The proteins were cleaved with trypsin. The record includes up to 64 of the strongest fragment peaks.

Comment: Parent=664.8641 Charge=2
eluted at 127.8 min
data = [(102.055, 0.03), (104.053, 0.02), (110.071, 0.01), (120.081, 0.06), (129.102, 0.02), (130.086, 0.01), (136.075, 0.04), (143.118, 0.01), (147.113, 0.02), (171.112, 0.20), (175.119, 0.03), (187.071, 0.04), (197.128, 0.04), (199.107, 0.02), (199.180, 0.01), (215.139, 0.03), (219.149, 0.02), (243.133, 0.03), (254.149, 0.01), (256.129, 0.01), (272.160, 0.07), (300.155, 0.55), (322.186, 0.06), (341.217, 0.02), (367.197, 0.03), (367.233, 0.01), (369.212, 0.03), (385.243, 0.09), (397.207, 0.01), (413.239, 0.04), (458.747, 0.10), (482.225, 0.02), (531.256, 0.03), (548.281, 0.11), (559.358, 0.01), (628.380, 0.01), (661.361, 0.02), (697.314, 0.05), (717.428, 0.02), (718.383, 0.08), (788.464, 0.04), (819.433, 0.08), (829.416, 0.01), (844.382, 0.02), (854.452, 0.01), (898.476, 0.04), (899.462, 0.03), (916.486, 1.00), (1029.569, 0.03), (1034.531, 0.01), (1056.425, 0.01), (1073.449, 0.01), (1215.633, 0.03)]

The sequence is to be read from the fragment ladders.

The precursor's neutral mass is 1327.714 Da, given m/z 664.8641 and charge 2+.

With water plus a proton (19.018) as the starting point, the y ladder from the C-terminus reads:
y1 175.119: +156.101 = R
y2 322.186: +147.067 = F
y4 548.281: +226.095 = a mass that would fit E + P
y5 661.361: +113.080 = L/I
y6 718.383: +57.022 = G
y7 819.433: +101.050 = T
y8 916.486: +97.053 = P
y9 1029.569: +113.083 = L/I
y ion 1215.633: +186.064 = a mass that would fit W, or A + D, or E + G
From the final y ion to the whole peptide (MH+): 113.09 = L/I

Reading from the N-terminal end, the b series starts at a proton (1.007):
b2 171.112: +170.105 = a mass that would fit A + V, or G + L/I
b3 300.155: +129.043 = E
b4 413.239: +113.084 = L/I

Joining the ladders at b 171.112 and y 1215.633: 57.02 = G

Putting the steps together: LGELPTGL<gap 226.095>FR. This is not a full sequence. L = Leu or Ile.

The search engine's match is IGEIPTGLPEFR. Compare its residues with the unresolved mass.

Gap 226.095 -> PE (226.095)
Whole peptide: calculated 1327.714 Da, measured 1327.714.

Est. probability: 99%
Fragment matches: [(916.486, "y8"), (300.155, "b3"), (171.112, "b2"), (548.281, "y4"), (458.747, "y8^2"), (385.243, "a4"), (718.383, "y6"), (819.433, "y7"), (272.160, "a3"), (120.081, "imm(F)"), (322.186, "y2"), (187.071, "internal GE"), (413.239, "b4"), (898.476, "y8-18"), (1215.633, "y11"), (1029.569, "y9"), (102.055, "imm(E)"), (215.139, "internal EI-28"), (243.133, "internal EI"), (175.119, "y1"), (531.256, "y4-17"), (369.212, "internal IPTG"), (899.462, "y8-17"), (199.107, "internal PT"), (661.361, "y5"), (256.129, "internal PTG"), (143.118, "a2"), (397.207, "internal GEIP")]